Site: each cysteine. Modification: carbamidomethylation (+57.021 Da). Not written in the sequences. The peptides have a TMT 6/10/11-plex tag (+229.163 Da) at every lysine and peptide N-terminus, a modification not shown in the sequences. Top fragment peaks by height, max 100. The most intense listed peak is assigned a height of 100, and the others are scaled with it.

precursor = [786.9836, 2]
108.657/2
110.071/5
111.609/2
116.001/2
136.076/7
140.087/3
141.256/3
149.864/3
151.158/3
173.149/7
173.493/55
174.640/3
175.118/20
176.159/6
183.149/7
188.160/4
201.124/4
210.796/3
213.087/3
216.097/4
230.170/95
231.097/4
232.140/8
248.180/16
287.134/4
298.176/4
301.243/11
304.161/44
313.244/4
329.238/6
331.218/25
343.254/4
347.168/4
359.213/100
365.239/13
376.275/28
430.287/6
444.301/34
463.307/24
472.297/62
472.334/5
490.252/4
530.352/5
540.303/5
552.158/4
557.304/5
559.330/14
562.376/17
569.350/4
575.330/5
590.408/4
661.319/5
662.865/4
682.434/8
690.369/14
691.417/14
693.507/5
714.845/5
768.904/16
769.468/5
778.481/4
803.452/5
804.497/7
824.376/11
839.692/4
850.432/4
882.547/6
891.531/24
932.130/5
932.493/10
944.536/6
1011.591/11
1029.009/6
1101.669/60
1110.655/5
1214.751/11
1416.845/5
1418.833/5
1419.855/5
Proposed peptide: EIPISLEVSK, very strong, 99%
Chemical formula: C66[13C]8H127N13[15N]2O21
Fragment matches:
- 376.28: y(1) +K
- 463.31: y(2) +S
- 562.38: y(3) +V
- 691.42: y(4) +E
- 804.50: y(5) +L
- 891.53: y(6) +S
- 1101.67: y(8) +PI
- 1214.75: y(9) +I
- 359.21: b(1) +E
- 472.30: b(2) +I
- 569.35: b(3) +P
- 682.43: b(4) +I
- 769.47: b(5) +S
- 882.55: b(6) +L
- 1011.59: b(7) +E
- 1110.66: b(8) +V
- 331.22: a(1)
- 444.30: a(2)
- 201.12: IS internal
- 298.18: PIS internal
- 540.30: PISLE internal
- 230.17: cleaved tag

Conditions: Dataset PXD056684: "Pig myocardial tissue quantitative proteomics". In terms of species, the sample is from Sus scrofa domesticus. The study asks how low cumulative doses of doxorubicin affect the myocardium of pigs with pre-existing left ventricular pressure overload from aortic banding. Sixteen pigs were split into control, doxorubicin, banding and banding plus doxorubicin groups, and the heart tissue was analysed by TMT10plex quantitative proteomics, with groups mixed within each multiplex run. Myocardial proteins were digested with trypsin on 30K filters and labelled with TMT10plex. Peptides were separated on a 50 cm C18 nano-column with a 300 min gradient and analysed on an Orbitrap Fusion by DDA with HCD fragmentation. Sample details: strain: Large White; material: myocardial tissue. The sample was digested using trypsin. Fragmentation was carried out by HCD, with Orbitrap Fusion as the instrument.